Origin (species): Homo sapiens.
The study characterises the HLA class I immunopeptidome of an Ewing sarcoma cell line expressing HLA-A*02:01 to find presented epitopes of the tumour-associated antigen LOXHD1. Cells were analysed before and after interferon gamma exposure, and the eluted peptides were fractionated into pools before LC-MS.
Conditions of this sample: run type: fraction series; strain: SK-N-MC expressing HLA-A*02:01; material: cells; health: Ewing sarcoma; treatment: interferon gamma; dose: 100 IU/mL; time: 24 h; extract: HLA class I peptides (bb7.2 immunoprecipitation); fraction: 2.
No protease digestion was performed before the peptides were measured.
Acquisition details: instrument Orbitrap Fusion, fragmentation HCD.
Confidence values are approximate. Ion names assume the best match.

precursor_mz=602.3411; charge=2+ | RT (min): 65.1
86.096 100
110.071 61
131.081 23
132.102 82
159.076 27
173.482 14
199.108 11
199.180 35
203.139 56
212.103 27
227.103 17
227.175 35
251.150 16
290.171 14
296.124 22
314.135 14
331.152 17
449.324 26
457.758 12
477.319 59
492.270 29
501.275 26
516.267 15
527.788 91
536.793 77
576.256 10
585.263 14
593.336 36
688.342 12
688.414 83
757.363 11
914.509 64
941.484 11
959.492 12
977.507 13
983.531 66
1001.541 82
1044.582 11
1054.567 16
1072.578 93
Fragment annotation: 132.102 y1 | 203.139 y2 | 290.171 y3 | 516.267 y5 | 977.507 y9 | 227.175 b2 | 477.319 b4 | 688.414 b6 | 914.509 b8 | 457.758 b8^2+ | 1001.541 b9 | 501.275 b9^2+ | 1072.578 b10 | 536.793 b10^2+ | 959.492 y9-H2O | 983.531 b9-H2O | 492.270 b9-H2O^2+ | 1054.567 b10-H2O | 527.788 b10-H2O^2+ | 199.180 a2 | 449.324 a4 | 1044.582 a10 | 593.336 p-H2O^2+ | 131.081 internal SA-CO | 159.076 internal SA | 199.108 internal PE-CO | 212.103 internal PN | 227.103 internal PE | 251.150 internal IH | 296.124 internal PES-H2O | 314.135 internal PES | 86.096 immonium L/I | 110.071 immonium H
Best candidate: LLIHPNPESAL
Confidence: 99%
Mods: none
Formula: C55H90N14O16
Monoisotopic mass: 1202.6659 Da
Precursor mass error: +1.4 ppm
Cleavages seen: 6 of 10
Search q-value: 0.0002
Species: Homo sapiens
Observed mass: 1202.668 Da